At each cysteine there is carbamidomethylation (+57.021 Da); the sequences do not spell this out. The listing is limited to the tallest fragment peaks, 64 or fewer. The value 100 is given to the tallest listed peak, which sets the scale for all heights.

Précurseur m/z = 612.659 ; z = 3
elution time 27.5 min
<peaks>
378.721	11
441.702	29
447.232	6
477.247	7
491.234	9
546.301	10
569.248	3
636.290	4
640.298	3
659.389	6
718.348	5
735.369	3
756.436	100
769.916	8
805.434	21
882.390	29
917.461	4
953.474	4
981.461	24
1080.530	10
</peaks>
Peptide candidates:
* VM[Oxidation]QGHAGANVVPLVASNR (confidence 0.90)
Mods: oxidation on M2
Chemical formula: C77H130N26O24S
Explained intensity: 82%
Cleavages seen: 8 of 17
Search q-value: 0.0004
Residues the ladder does not order: V1-H5, G7-N9, A15-R18
Annotated peaks: y7^2 (378.721), b9^2 (441.702), y4 (447.232), b10^2 (491.234), y5 (546.301), b5 (569.248), b6 (640.298), y6 (659.389), y7 (756.436), b9 (882.390), b10-64 (917.461), b10 (981.461), b11 (1080.530)

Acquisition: Biological source: Arabidopsis thaliana. Sample conditions: strain: Col-0; time: 2.5 weeks growth; medium: soil, 16 hour photoperiod. The digesting enzyme was trypsin. Acquisition was done on Q Exactive.